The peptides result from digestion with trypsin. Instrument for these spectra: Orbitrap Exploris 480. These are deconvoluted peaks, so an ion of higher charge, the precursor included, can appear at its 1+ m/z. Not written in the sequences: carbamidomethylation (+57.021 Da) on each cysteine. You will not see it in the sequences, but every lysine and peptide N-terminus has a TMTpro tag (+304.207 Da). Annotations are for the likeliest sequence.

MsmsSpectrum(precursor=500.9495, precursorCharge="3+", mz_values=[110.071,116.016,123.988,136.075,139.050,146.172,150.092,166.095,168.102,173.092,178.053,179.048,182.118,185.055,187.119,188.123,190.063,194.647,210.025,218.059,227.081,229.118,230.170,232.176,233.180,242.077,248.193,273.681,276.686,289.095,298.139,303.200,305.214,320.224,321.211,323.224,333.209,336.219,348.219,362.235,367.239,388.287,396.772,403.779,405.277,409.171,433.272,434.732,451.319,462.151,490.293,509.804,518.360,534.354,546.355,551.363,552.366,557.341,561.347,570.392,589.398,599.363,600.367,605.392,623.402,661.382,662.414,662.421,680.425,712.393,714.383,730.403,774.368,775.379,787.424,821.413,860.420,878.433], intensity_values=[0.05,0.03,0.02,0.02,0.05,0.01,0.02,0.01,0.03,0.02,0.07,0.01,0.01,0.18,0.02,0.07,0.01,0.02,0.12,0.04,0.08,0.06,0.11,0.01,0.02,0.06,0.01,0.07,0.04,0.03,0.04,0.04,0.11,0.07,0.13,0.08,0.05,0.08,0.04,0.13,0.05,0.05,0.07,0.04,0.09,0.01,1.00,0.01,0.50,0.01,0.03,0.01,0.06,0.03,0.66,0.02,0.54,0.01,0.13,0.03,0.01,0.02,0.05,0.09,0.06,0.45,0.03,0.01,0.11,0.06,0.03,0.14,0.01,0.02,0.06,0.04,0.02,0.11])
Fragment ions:
  451.319 y1 +K
  552.366 y2 +T
  276.686 y2²⁺
  623.402 y3 +A
  680.425 y4 +G
  362.235 b1 +G
  433.272 b2 +A
  546.355 b3 +L
  661.382 b4 +D
  821.413 b5 +C
  878.433 b6 +G
  534.354 y2-H2O
  605.392 y3-H2O
  303.200 y3-H2O²⁺
  662.414 y4-H2O
  860.420 b6-H2O
  405.277 a2
  518.360 a3
  173.092 int. AT
  190.063 int. CG-CO
  218.059 int. CG
  229.118 int. LD
  289.095 int. CGA
  305.214 intact tag
First choice: GALDCGATK (0.99)
Modifications: only the fixed ones; Chemical formula: C51[13C]14H111N13[15N]4O20S; Calculated mass: 1499.8263 Da; Matched intensity: 63%; Precursor neutral mass: 1499.827 Da; Order taken from the database: none